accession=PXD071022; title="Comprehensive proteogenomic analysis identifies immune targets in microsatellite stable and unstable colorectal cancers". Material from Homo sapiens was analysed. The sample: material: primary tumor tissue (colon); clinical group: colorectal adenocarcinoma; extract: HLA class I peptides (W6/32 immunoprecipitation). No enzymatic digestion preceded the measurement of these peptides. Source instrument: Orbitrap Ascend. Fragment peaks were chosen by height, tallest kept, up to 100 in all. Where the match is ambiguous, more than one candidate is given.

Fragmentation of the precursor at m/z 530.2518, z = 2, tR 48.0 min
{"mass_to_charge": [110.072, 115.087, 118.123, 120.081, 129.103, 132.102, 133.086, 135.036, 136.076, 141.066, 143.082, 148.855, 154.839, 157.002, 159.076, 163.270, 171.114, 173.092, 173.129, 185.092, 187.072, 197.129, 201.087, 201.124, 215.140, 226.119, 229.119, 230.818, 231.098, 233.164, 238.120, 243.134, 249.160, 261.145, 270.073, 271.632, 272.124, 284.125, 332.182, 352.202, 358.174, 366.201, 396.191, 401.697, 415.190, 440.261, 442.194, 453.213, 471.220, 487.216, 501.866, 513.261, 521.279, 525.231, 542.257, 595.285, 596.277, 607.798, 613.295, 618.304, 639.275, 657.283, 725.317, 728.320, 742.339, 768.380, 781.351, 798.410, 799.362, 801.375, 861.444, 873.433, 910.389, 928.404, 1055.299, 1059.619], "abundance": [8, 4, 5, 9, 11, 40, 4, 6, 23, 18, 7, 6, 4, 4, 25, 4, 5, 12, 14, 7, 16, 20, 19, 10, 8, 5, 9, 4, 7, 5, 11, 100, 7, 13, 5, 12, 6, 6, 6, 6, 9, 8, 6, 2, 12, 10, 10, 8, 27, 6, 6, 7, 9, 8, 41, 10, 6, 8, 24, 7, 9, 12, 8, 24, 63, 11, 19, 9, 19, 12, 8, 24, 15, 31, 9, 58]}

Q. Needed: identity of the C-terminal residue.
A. Leucine or isoleucine (L/I).

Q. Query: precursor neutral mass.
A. That works out to 1058.489 Da: (m/z − 1.00728) × 2.

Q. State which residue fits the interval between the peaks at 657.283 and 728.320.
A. The step is 71.037; alanine (A) has residue mass 71.037 and matches it.

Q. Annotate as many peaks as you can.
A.
ion	m/z
y1 +L	132.102
y2 +E	261.145
y3 +A	332.182
y6 +SQA	618.304
y9 +PSA	873.433
b2 +GE	187.072
b3 +P	284.125
b5 +SA	442.194
b7 +SQ	657.283
b8 +A	728.320
b9 +A	799.362
b10 +E	928.404
y2-H2O	243.134
b7-H2O	639.275
b9-H2O	781.351
b10-H2O	910.389
a2	159.076
int(AAE)	272.124
int(ASQA)	358.174
int(PSASQ)	471.220
int(PSASQA)	542.257

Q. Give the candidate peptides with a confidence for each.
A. GEPSASQAAEL (near certain, 99%)

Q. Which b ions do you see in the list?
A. b2, b3, b5, b7, b8, b9 and b10.